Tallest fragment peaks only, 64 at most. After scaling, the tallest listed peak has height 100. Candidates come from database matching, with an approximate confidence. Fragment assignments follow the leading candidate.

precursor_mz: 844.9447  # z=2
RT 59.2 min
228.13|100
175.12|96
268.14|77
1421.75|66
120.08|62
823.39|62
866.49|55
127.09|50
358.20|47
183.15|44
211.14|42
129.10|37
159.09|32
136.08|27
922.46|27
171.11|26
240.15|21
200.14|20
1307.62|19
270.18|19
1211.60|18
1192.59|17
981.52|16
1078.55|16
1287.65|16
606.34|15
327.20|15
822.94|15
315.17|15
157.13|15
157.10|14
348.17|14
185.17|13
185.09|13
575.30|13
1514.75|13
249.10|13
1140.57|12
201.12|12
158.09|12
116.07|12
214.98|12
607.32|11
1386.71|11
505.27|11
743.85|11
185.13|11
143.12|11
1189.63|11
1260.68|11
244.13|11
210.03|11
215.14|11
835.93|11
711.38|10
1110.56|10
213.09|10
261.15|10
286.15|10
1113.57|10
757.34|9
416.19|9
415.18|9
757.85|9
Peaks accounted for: 175.12 [y(1) +R], 606.34 [y(5)], 866.49 [y(7) +FL], 981.52 [y(8) +D], 1110.56 [y(9) +E], 1211.60 [y(10) +T], 1421.75 [y(12) +PL], 711.38 [y(12)^2+], 268.14 [b(2) +[-17.0265]-QR], 823.39 [b(7)], 1140.57 [b(10) +FLG], 1287.65 [b(11) +F], 1386.71 [b(12) +V], 1514.75 [b(13) +Q], 158.09 [y(1)-NH3], 286.15 [y(2)-NH3], 348.17 [b(3)-NH3], 240.15 [a(2)], 835.93 [precursor-H2O^2+], 143.12 [LG-CO internal], 171.11 [LG internal], 183.15 [PL-CO internal], 200.14 [VQ-CO internal], 211.14 [PL internal], 215.14 [LT internal], 228.13 [VQ internal], 120.08 [imm. F]
Peptide matches:
1. [-17.0265]-QRPLTEDFLGFVQR - 99%
Mods: cyclisation to pyroglutamate on the N-terminus | Calculated mass: 1687.8682 Da | Precursor mass error: +3.9 ppm | Share of listed intensity explained: 59% | Backbone bonds with an ion: 10 of 13 | Taxon: Candidatus Nitrospira | Neutral mass: 1687.875 Da | Stretches of unproven order: Q1-R2, P3-L4, F8-L9

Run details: The sample under study is from Candidatus Nitrospira inopinata. The peptides result from digestion with trypsin. These are HCD spectra acquired on Q Exactive HF.